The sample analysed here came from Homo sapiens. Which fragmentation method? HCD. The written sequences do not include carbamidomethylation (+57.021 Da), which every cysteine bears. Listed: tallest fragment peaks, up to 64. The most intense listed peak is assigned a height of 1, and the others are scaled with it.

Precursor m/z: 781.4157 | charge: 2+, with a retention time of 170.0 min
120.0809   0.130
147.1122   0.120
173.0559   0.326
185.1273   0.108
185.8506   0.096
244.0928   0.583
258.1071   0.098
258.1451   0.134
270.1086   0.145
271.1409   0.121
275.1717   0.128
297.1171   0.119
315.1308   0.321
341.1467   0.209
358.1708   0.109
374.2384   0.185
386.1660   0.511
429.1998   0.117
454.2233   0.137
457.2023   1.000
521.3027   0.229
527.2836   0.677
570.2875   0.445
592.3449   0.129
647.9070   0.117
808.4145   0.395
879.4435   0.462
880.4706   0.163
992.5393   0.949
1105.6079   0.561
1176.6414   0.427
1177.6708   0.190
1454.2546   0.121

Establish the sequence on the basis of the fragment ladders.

The 2+ precursor at m/z 781.4157 corresponds to a neutral mass of 1560.817 Da.

The y ions, taken from the C-terminus, build up from water plus a proton (19.018):
y1 147.1122: +128.0944 = K
y2 275.1717: +128.0595 = Q
y3 374.2384: +99.0667 = V
y4 521.3027: +147.0643 = F
y5 592.3449: +71.0422 = A
y7 808.4145: +216.0696 = a gap that fits D + T, or E + S (order open)
y8 879.4435: +71.0290 = A
y9 992.5393: +113.0958 = L/I
y10 1105.6079: +113.0686 = L/I
y11 1176.6414: +71.0335 = A
From the last y ion to the intact peptide (MH+): 385.18 = a gap of unknown composition

b-ion series, N-terminus onward, starting at 1.007 (a proton):
b2 173.0559: +172.0486 = a gap that fits D + G (order open)
b3 244.0928: +71.0369 = A
b4 315.1308: +71.0380 = A
b5 386.1660: +71.0352 = A
b6 457.2023: +71.0363 = A
b7 570.2875: +113.0852 = L/I

Reading, N- to C-terminus: {172.0486}AAAALLA{216.0696}AFVQK (unresolved stretches are given as masses). Mass does not tell L from I, so L stands for either.

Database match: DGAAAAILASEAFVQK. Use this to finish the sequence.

172.0486 Da is DG, whose residues add up to 172.048.
216.0696 Da is SE, whose residues add up to 216.075.
The whole peptide comes to 1560.815 Da, against 1560.817 measured.

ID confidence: 99%
Assignments: y1+ 147.1122; y2+ 275.1717; y3+ 374.2384; y4+ 521.3027; y5+ 592.3449; y7+ 808.4145; y8+ 879.4435; y9+ 992.5393; y10+ 1105.6079; y11+ 1176.6414; b2+ 173.0559; b3+ 244.0928; b4+ 315.1308; b5+ 386.1660; b6+ 457.2023; b7+ 570.2875; y2-NH3+ 258.1451; b4-H2O+ 297.1171; a5+ 358.1708; internal-AI 185.1273; internal-GAAA 271.1409; imm. F 120.0809